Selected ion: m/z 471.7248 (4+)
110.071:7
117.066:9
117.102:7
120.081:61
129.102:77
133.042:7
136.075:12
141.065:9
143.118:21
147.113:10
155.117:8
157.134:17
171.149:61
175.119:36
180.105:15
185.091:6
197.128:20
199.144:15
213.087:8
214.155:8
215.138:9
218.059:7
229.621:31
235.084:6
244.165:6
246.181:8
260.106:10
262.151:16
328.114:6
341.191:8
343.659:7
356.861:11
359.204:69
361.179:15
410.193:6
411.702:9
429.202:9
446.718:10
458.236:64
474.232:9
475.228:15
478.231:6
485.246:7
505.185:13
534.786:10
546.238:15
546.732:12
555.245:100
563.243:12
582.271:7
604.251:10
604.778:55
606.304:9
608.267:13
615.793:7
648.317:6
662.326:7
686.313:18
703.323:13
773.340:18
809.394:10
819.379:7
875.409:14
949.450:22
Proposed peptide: (cam)-SGKYDLDFKSPDDPSR (prob. 70%)
Measured neutral mass: 1882.870 Da
Assignments:
175.119: y1
262.151: y2
359.204: y3
180.105: y3^2
474.232: y4
686.313: y6
343.659: y6^2
773.340: y7
582.271: y10^2
608.267: b5
361.179: b6^2
648.317: b11^2
341.191: y3-H2O
475.228: b4-H2O
117.066: a1
328.114: int(PDD)
478.231: int(DFKS)
120.081: immonium F
136.075: immonium Y

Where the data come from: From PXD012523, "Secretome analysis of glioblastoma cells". The sample was obtained from Homo sapiens. Recorded for this sample: strain: LN308 glioblastoma cell line; material: conditioned medium (secretome); medium: serum-free DMEM; extract: ethanol-precipitated proteins, tryptic digest. The digestion used trypsin. Acquisition: HCD on Q Exactive.